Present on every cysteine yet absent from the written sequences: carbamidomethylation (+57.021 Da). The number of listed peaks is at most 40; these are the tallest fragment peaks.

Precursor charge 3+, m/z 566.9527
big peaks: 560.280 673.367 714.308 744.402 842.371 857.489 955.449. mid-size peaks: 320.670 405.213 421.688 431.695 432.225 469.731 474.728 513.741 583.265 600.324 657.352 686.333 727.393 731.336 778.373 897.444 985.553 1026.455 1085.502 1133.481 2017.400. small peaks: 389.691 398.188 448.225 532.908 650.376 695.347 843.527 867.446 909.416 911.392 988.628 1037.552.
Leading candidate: M[Oxidation]IHNAMQLALQQER 99%
Calculated mass: 1697.8341 Da
Precursor error: +1.2 ppm
Matched intensity: 73%
Precursor neutral mass: 1697.836 Da
Fragment assignments: 432.225 (y3), 560.280 (y4), 673.367 (y5), 744.402 (y6), 857.489 (y7), 985.553 (y8), 398.188 (b3), 583.265 (b5), 714.308 (b6), 842.371 (b7), 421.688 (b7^2+), 955.449 (b8), 513.741 (b9^2+), 778.373 (b7-CH4SO)

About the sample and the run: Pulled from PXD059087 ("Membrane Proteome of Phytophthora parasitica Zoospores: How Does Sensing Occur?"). The sample was prepared from Phytophthora nicotianae. The sample: material: zoospore flagella membrane fraction; time: zoospore stage; medium: V8 liquid medium, then 2% water agar for 7 days, zoospores released in water; extract: membrane-enriched (Mem-PER), SDS-PAGE gel band in-gel tryptic digest. The digestion used trypsin. Instrument | timsTOF Pro.